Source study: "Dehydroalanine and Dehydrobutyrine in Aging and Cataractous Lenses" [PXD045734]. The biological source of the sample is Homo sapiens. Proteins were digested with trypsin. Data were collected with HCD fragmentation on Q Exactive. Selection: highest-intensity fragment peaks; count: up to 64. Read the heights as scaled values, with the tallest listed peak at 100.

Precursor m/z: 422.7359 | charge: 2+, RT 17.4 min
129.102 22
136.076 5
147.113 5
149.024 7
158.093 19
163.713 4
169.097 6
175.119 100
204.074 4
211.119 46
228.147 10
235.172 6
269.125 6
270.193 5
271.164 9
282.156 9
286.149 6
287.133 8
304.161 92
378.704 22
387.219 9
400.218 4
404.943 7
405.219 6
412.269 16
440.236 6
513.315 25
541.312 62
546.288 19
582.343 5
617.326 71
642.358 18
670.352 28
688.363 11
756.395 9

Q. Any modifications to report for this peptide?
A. Yes, list deamidation on Q6.

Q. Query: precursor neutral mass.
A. The calculation (m/z − 1.00728) × 2 returns 843.457 Da.

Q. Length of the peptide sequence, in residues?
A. 7 residues.

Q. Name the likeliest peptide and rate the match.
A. ARALEQ[Deamidated]R (99%)

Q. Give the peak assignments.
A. y1 (175.119), y2 (304.161), y5 (617.326), b5 (541.312), b2-NH3 (211.119), b6 (670.352), a5 (513.315), y6-NH3 2+ (378.704), y1-NH3 (158.093), y4 (546.288), a6 (642.358), b4 (412.269), b2 (228.147), b3-NH3 (282.156), y6 2+ (387.219), y6-NH3 (756.395), y2-NH3 (287.133), y2-H2O (286.149)